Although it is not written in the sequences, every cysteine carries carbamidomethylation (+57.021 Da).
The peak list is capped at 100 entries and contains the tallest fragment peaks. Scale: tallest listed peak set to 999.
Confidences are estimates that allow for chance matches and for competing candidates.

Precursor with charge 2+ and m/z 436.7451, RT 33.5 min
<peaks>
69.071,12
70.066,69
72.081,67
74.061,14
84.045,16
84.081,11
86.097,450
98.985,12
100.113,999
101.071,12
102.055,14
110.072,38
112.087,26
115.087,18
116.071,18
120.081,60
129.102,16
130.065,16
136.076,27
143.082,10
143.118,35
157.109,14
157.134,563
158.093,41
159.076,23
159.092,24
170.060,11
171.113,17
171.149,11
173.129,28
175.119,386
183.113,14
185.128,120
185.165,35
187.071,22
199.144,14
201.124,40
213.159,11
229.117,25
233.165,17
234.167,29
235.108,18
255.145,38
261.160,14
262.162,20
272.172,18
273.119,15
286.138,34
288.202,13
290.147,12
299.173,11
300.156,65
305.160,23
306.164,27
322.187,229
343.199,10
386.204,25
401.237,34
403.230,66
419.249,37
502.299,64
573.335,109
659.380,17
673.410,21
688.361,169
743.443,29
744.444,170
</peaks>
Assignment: AIDAVLDR, 99%
PTMs: none
Formula: C37H65N11O13
Mass error: -0.8 ppm
Backbone bonds with an ion: 6 of 7
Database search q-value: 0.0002
Precursor neutral mass: 871.476 Da
Order taken from the database: A1-I2
Labelled peaks: 175.119 y1 | 290.147 y2 | 403.230 y3 | 502.299 y4 | 573.335 y5 | 688.361 y6 | 185.128 b2 | 300.156 b3 | 157.109 y1-H2O | 158.093 y1-NH3 | 273.119 y2-NH3 | 386.204 y3-NH3 | 157.134 a2 | 143.118 AV-CO internal | 159.076 DA-CO internal | 171.113 AV internal | 185.165 VL-CO internal | 187.071 DA internal | 201.124 ID-CO internal | 213.159 VL internal | 229.117 ID internal | 286.138 DAV internal | 72.081 Imm-V | 86.097 Imm-L/I | 112.087 Imm-R-NH3

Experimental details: Taxon: Frankia alni ACN14a. Experimental condition: strain: ACN14a. Enzyme: trypsin. Instrument used: Q Exactive.